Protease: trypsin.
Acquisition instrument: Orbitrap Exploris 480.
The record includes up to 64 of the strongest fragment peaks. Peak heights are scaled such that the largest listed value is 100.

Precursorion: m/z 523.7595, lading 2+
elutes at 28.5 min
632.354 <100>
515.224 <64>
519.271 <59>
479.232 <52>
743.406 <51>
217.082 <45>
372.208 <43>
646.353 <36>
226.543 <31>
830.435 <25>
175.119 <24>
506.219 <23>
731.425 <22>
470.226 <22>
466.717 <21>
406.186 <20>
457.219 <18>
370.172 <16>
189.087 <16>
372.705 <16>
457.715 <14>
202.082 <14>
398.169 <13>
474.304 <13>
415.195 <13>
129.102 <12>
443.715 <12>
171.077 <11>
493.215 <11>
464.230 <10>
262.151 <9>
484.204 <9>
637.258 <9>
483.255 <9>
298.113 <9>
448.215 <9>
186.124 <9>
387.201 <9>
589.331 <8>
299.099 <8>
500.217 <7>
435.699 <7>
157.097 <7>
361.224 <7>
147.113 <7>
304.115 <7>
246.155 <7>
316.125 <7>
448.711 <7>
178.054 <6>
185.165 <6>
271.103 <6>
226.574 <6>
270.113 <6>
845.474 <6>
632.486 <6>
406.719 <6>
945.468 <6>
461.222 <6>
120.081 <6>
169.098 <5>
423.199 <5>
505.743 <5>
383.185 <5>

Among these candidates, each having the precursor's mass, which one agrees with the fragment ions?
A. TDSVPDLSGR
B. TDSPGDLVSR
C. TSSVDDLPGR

Candidate B, TDSPGDLVSR.

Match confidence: confident
Assigned peaks: 175.119 y1; 189.087 a2; 217.082 b2; 262.151 y2; 304.115 b3; 361.224 y3; 372.208 y7^2+; 406.719 y8-18^2+; 464.230 y9-18^2+; 474.304 y4; 589.331 y5; 646.353 y6; 743.406 y7; 830.435 y8; 945.468 y9
Probably co-isolated: GGSNVILC[Carbamidomethyl]AR (2+), giving 202.082 b3; 246.155 y2; 316.125 b4; 406.186 y3; 415.195 b5; 519.271 y4; 632.354 y5; 731.425 y6